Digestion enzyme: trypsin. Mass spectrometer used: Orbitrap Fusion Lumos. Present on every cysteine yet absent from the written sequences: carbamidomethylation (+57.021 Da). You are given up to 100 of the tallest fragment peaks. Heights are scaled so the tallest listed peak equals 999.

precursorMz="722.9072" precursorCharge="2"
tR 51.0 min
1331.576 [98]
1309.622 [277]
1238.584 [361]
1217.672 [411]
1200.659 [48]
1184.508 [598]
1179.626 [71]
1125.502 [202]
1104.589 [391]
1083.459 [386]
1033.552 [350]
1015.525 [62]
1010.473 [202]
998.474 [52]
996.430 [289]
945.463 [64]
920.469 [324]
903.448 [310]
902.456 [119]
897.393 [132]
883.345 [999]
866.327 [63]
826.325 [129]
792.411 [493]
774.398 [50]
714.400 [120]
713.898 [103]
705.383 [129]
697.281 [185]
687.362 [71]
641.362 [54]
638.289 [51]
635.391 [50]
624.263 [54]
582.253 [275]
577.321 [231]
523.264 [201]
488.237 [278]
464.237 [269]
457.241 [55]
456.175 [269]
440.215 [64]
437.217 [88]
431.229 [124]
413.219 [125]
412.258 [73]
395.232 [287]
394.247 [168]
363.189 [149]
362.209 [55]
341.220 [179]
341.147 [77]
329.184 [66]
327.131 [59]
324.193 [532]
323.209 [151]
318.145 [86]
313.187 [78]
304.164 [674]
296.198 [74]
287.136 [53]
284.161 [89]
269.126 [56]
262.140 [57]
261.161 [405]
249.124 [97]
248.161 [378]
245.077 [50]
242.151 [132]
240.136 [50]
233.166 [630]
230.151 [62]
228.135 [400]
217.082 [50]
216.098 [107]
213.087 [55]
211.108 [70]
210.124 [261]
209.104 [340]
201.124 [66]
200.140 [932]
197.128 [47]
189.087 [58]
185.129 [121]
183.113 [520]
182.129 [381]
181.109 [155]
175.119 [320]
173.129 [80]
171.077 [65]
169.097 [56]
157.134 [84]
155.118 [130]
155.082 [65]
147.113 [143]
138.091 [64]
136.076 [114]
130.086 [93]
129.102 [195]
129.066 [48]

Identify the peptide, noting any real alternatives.
- QVLALQSQLTDTK (secure, 99%)

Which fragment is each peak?
147.113 (y1+), 248.161 (y2+), 363.189 (y3+), 464.237 (y4+), 577.321 (y5+), 705.383 (y6+), 792.411 (y7+), 920.469 (y8+), 1033.552 (y9+), 1104.589 (y10+), 1217.672 (y11+), 228.135 (b2+), 341.220 (b3+), 412.258 (b4+), 129.102 (y1-H2O+), 130.086 (y1-NH3+), 230.151 (y2-H2O+), 687.362 (y6-H2O+), 774.398 (y7-H2O+), 902.456 (y8-H2O+), 903.448 (y8-NH3+), 1200.659 (y11-NH3+), 210.124 (b2-H2O+), 211.108 (b2-NH3+), 323.209 (b3-H2O+), 324.193 (b3-NH3+), 394.247 (b4-H2O+), 395.232 (b4-NH3+), 635.391 (b6-H2O+), 200.140 (a2+), 713.898 (prec-H2O++), 714.400 (prec-NH3++), 313.187 (ALQ internal), 329.184 (LQS internal), 457.241 (LQSQ internal)
Another precursor seems to contribute: IFTSIGEDYDER/2 at m/z 722.84, with 175.119 (y1+), 261.161 (b2+), 304.164 (y2+), 362.209 (b3+), 582.253 (y4+), 697.281 (y5+), 826.325 (y6+), 883.345 (y7+), 996.430 (y8+), 1083.459 (y9+), 1184.508 (y10+), 1331.576 (y11+)